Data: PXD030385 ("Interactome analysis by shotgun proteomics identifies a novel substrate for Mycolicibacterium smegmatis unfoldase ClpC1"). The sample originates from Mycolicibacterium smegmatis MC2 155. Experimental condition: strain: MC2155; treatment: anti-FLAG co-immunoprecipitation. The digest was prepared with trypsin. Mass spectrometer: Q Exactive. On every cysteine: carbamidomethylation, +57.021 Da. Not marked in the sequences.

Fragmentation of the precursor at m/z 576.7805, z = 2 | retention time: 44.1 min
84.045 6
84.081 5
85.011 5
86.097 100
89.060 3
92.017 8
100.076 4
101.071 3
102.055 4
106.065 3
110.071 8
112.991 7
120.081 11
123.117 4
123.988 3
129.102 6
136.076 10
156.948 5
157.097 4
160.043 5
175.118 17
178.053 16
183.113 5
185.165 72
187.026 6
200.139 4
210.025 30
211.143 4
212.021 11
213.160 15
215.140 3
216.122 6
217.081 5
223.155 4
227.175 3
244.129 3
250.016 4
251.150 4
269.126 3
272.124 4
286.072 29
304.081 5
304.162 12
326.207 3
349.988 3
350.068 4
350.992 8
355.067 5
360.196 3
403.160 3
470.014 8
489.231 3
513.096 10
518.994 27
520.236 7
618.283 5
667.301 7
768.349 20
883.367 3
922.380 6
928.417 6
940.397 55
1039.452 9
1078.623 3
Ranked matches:
1. LVGDTFSEER, probability 99%
PTMs: none | Elemental formula: C49H77N13O19 | Calculated mass: 1151.5459 Da | Precursor error: +0.5 ppm | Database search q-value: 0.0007 | From protein: Glutamate binding protein (MSMEG_2727, A0QVX3) | Species: Mycolicibacterium smegmatis
Identified fragments:
imm(E-18)	84.045
imm(L/I)	86.097
imm(E)	102.055
imm(F)	120.081
internal VG-28	129.102
internal VG	157.097
y1	175.118
a2	185.165
b2	213.160
internal DT	217.081
internal VGD	272.124
y2	304.162
y4	520.236
y5	667.301
y6	768.349
y7	883.367
y8-18	922.380
y8	940.397
y9	1039.452